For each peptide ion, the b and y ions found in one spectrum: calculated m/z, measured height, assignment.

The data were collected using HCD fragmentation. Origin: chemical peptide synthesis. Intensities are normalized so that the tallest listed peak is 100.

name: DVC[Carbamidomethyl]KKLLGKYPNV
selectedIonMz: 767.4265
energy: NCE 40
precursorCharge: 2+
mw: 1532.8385
MZ	rel_int (%)	Ion
118.086	2.0	y1+
215.103	42.0	b2+
232.129	52.0	y2+
329.182	100.0	y3+
375.133	23.0	b3+
492.245	17.0	y4+
503.228	4.0	b4+
516.316	3.0	y9++
521.807	3.0	b9++
603.339	3.0	b10++
620.340	3.0	y5+
631.323	13.0	b5+
677.362	4.0	y6+
744.407	20.0	b6+
790.446	2.0	y7+
857.491	9.0	b7+
914.513	3.0	b8+
1031.625	3.0	y9+
1042.608	3.0	b9+
1205.671	4.0	b10+

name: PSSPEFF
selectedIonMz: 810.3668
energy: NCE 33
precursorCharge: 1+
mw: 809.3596
MZ	rel_int (%)	Ion
166.086	17.0	y1+
185.092	57.0	b2+
272.124	23.0	b3+
313.155	69.0	y2+
369.177	7.0	b4+
498.219	38.0	b5+
539.250	100.0	y4+
626.282	8.0	y5+
645.288	21.0	b6+

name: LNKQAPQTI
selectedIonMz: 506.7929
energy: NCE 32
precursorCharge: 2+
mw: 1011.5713
MZ	rel_int (%)	Ion
132.102	32.0	y1+
228.134	18.0	b2+
233.150	100.0	y2+
390.722	13.0	b7++
441.246	30.0	b8++
458.261	45.0	y4+
484.288	17.0	b4+
555.325	54.0	b5+
657.357	11.0	y6+
780.436	37.0	b7+
785.452	30.0	y7+
899.495	34.0	y8+